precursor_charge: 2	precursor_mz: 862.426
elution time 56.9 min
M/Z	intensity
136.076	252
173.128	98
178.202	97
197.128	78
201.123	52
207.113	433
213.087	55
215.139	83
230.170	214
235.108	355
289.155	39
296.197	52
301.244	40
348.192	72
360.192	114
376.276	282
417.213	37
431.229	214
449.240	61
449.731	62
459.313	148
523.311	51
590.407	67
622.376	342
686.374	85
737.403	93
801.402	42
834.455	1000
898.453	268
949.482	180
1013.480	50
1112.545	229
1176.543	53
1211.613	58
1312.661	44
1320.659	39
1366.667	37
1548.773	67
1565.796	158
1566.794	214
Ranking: {"AYLTVYDPDYM(ox)K(tmt)": 0.99}
Formula: C77[13C]4H119N14[15N]O24S; Monoisotopic mass: 1722.8378 Da; Share of listed intensity explained: 77%; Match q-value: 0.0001; Observed mass: 1722.837 Da
Fragment assignments:
834.46 → y5-CH4SO+
207.11 → a2+
235.11 → b2+
622.38 → y3-CH4SO+
376.28 → y1+
898.45 → y5+
136.08 → imm. Y
1112.55 → y7-CH4SO+
431.23 → b4-H2O+
230.17 → whole tag
949.48 → y6-CH4SO+
459.31 → y2-CH4SO+
737.40 → y4-CH4SO+
686.37 → y3+
348.19 → b3+
449.24 → b4+
1211.61 → y8-CH4SO+
1176.54 → y7+
523.31 → y2+
1013.48 → y6+
1312.66 → y9-CH4SO+
801.40 → y4+

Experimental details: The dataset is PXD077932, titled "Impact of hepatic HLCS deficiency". Source species: Mus musculus. Sample conditions: run type: fraction series; material: liver; genotype: Hlcs floxed; time: 24 h fasted; tmt mix: eGFP-injected control and iCre-injected Hlcs liver knockout; fraction: 17. Digest: trypsin. MS/MS on Orbitrap Fusion Lumos, fragmentation by HCD.